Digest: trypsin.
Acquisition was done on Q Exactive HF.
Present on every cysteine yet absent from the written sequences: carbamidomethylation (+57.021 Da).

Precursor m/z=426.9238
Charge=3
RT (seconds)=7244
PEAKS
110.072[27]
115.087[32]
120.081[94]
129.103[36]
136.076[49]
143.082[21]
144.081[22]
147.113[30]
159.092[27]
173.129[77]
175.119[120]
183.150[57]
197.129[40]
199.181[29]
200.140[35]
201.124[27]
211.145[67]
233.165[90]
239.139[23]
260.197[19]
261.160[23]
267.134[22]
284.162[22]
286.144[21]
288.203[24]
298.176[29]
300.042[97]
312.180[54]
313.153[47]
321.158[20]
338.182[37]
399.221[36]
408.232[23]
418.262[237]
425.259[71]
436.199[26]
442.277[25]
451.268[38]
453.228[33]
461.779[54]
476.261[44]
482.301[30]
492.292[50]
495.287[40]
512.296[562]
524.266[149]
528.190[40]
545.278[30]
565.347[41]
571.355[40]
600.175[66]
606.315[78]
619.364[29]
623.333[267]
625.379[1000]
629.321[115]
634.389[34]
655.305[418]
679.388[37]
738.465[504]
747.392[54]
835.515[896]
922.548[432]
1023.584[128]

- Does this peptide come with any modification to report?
  No modifications to list.

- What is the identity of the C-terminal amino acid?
  R, arginine.

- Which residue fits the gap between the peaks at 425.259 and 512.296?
  Subtraction gives 87.037, which matches the residue mass of serine (S) (87.032).

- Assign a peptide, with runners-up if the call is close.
  - AALTSPLLSLHR - 0.99

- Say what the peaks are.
  y5 = 625.38; y7 = 835.52; y4 = 512.30; y6 = 738.47; y8 = 922.55; y7++ = 418.26; y1 = 175.12; int(LS-CO) = 173.13; y3 = 425.26; int(PL) = 211.15; int(PL-CO) = 183.15; y2 = 312.18; y8++ = 461.78; int(LSLH) = 451.27; int(SLH) = 338.18; a2 = 115.09; int(SPL) = 298.18; immonium H = 110.07; int(LS) = 201.12; y3-NH3 = 408.23; b2 = 143.08

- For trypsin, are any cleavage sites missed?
  None.

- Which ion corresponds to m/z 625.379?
  m/z 625.379: y5, the last 5 residues (LSLHR), charge 1+.

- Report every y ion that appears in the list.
  y1, y2, y3, y4, y5, y6, y7 and y8.

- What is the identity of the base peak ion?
  What appears at m/z 625.379 is y5, namely the last 5 residues (LSLHR), charge 1+.